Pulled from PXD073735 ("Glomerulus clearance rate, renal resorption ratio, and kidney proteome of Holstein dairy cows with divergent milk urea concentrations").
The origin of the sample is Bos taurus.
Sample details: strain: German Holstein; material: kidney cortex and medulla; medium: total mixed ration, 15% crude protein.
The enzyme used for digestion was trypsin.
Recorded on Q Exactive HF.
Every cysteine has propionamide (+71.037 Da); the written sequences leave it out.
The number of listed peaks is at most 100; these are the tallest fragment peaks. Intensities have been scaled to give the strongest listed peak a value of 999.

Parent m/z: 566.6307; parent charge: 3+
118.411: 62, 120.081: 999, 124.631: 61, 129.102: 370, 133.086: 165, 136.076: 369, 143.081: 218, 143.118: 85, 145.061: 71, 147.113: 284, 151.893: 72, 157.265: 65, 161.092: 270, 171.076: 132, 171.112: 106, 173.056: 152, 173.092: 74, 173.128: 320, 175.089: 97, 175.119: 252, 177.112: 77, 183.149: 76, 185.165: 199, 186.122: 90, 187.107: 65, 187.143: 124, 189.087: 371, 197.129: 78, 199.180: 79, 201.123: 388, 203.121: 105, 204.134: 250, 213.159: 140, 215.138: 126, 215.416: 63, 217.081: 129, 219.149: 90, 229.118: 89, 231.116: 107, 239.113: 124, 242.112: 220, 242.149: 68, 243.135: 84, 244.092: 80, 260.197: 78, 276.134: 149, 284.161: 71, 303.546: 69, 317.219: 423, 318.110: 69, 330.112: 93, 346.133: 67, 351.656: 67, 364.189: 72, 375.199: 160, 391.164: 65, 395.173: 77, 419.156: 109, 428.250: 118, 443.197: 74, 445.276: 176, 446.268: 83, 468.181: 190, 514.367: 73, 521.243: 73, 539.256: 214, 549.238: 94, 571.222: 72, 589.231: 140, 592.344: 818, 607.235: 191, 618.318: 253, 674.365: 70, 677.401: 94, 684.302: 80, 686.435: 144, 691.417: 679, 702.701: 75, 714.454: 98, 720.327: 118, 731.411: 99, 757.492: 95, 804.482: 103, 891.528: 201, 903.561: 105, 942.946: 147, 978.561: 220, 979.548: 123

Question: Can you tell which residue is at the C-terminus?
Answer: Lysine (K)

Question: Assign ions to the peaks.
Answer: 120.081 [imm F] | 592.344 [y5] | 691.417 [y6] | 317.219 [y3] | 201.123 [internal-LS] | 189.087 [b2] | 129.102 [y1-H2O] | 173.128 [internal-LS-CO] | 147.113 [y1] | 161.092 [a2] | 204.134 [y2] | 242.112 [b3-H2O] | 978.561 [y9] | 891.528 [y8] | 185.165 [internal-LV-CO] | 607.235 [b6] | 445.276 [y4] | 375.199 [internal-VFQ] | 276.134 [internal-FQ] | 213.159 [internal-LV] | 589.231 [b6-H2O] | 171.076 [b2-H2O] | 217.081 [internal-DT] | 215.138 [internal-TL] | 187.143 [internal-TL-CO] | 720.327 [b7] | 428.250 [y4-NH3] | 419.156 [internal-TAMD] | 171.112 [internal-LG] | 186.122 [y2-H2O] | 143.118 [internal-LG-CO] | 446.268 [y8(2+)] | 197.129 [internal-TL-H2O] | 173.092 [internal-TA] | 318.110 [internal-AMD] | 242.149 [internal-QL] | 187.107 [y2-NH3] | 391.164 [b4]

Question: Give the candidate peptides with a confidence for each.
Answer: STAMDTLSSLVFQLGK, firm, 99%